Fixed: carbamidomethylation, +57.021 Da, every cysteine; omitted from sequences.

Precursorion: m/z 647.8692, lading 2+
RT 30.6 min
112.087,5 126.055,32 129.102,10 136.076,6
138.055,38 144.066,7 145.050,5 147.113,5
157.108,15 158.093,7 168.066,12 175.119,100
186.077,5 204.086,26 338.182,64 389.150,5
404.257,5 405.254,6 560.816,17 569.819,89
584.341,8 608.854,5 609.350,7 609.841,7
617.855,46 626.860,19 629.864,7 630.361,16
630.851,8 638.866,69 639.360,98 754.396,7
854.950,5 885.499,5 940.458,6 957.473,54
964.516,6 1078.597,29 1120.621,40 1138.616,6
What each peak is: 112.087: immonium R-NH3; 157.108: y1-H2O; 158.093: y1-NH3; 175.119: y1; 560.816: b10^2+; 569.819: y10^2+; 638.866: precursor-H2O^2+; 639.360: precursor-NH3^2+; 754.396: b7; 964.516: b9; 1120.621: b10; 1138.616: y10
Proposed peptides: {"RPSGEQVPIRR": "85%", "none of these": "15%"}
Modified residues: none
Intensity explained: 51%
Bond coverage: 4 of 10
Organism: Mus musculus
Neutral mass: 1293.724 Da

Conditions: Species: Mus musculus. Conditions of this sample: genotype: wild type; material: kidney; extract: integral membrane fraction (carbonate-extracted); time: adult. The protease used was trypsin.